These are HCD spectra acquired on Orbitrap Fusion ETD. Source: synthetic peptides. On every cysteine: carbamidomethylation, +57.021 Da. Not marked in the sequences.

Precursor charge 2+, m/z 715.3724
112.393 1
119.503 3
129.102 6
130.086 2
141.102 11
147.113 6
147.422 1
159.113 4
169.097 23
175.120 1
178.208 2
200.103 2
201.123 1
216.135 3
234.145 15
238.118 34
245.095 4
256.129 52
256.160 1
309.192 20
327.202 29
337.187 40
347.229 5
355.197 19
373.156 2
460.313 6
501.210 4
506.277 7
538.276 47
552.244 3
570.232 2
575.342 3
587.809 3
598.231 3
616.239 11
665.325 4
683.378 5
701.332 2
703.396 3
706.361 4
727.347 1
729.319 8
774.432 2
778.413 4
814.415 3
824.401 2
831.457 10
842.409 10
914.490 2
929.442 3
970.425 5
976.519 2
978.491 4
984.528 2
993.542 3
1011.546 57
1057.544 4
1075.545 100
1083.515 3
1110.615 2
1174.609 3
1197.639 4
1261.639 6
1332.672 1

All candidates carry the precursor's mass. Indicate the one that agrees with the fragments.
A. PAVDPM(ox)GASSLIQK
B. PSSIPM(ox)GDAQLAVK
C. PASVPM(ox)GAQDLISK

Result: C, PASVPM(ox)GAQDLISK. Totals of matched b and y ions: 4 for A, 2 for B and 21 for C.

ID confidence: 0.99
Peak labels: y1-H2O (129.102), y1-NH3 (130.086), a2 (141.102), y1 (147.113), b2 (169.097), internal AQ (200.103), internal IS (201.123), y2-H2O (216.135), y2 (234.145), b3-H2O (238.118), internal PM(ox) (245.095), b3 (256.129), a4 (327.202), b4-H2O (337.187), y3 (347.229), b4 (355.197), internal PM(ox)GA (373.156), y4 (460.313), internal PM(ox)GAQ (501.210), y10-CH4SO(2+) (506.277), y10(2+) (538.276), y5 (575.342), y11(2+) (587.809), internal PM(ox)GAQD (616.239), precursor-CH4SO(2+) (683.378), y6 (703.396), precursor-H2O(2+) (706.361), b8 (727.347), y7 (774.432), y8 (831.457), y9-CH4SO (914.490), b10 (970.425), y9 (978.491), y10-CH4SO (1011.546), y10 (1075.545), b11 (1083.515), y11-CH4SO (1110.615), y11 (1174.609), y12-CH4SO (1197.639), y12 (1261.639), y13 (1332.672)